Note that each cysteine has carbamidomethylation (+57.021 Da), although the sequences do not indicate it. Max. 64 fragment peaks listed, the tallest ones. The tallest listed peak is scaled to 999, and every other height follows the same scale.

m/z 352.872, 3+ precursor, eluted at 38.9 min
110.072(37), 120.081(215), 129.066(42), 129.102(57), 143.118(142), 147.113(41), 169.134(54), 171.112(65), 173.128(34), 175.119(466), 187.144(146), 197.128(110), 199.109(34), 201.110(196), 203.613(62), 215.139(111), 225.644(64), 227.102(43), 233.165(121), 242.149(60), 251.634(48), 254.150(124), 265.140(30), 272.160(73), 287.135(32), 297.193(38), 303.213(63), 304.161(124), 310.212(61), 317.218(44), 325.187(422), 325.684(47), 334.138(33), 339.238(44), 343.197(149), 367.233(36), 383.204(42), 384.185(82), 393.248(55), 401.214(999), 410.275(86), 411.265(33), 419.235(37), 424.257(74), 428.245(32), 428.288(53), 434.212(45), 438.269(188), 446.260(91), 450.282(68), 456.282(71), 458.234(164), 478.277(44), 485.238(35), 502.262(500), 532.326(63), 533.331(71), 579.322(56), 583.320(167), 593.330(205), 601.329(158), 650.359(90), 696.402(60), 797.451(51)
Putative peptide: AGLTIVTPER
ID confidence: firm, 99%
Lower-ranked matches: none in contention
Share of listed intensity explained: 68%
Cleavages seen: 8 of 9
From protein: Arf-GAP with dual PH domain-containing protein 2 (ADAP2, Q9NPF8)
Observed mass: 1055.594 Da
Residues the ladder does not order: A1-G2
Peak annotations: b2 129.066; internal GL-CO 143.118; internal GL 171.112; y1 175.119; internal LT-CO 187.144; internal LT-H2O 197.128; internal TP 199.109; y3++ 201.110; internal LT 215.139; internal PE 227.102; b3 242.149; y4++ 251.634; internal GLT-H2O 254.150; internal GLT 272.160; y2-NH3 287.135; y2 304.161; b4-H2O 325.187; b4 343.197; y3-H2O 383.204; y3-NH3 384.185; y3 401.214; a5 428.288; b5-H2O 438.269; b5 456.282; y4-NH3 485.238; y4 502.262; y5-H2O 583.320; y5 601.329; y6-H2O 696.402; y7-H2O 797.451

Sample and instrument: Species sampled: Homo sapiens. Digest: trypsin. Tandem mass spectra were obtained by HCD.